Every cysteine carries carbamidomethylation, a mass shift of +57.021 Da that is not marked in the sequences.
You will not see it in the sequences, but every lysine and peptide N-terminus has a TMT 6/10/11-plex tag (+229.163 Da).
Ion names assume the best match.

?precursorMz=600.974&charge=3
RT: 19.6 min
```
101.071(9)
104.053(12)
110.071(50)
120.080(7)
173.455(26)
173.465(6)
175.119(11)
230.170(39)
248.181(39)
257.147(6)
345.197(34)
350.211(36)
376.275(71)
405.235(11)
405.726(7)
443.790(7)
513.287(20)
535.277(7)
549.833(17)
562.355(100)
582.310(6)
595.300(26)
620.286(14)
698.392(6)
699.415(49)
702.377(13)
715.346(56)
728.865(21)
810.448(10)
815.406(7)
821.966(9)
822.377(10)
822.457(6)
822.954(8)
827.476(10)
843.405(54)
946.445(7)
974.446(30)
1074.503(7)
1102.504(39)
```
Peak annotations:
y1	376.275
y2	562.355
y3	699.415
y3^2	350.211
y4	827.476
y10^2	728.865
b1	345.197
b3	513.287
b5	715.346
b6	843.405
b7	974.446
b8	1102.504
b9^2	620.286
y4-NH3	810.448
y4-NH3^2	405.726
y6-NH3^2	535.277
b4-H2O	582.310
a6	815.406
a7	946.445
a8	1074.503
precursor-NH3^3	595.300
imm(Q)	101.071
imm(M)	104.053
imm(H)	110.071
tag ion	230.170
Peptide call: DPASDQMQHWK
Probability correct: 99%
Alternatives: none
PTMs: only the fixed ones | Calculated mass: 1799.9030 Da | Explained intensity: 80% | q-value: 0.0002 | Species: Homo sapiens | Measured neutral mass: 1799.900 Da | Stretches of unproven order: P2-A3, S4-D5

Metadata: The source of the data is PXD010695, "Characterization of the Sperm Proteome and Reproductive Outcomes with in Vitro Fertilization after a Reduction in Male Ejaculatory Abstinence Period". The sample is from Homo sapiens. The sample: material: sperm from semen; clinical group: normal. Cleaved with trypsin. Acquisition: HCD on Orbitrap Fusion.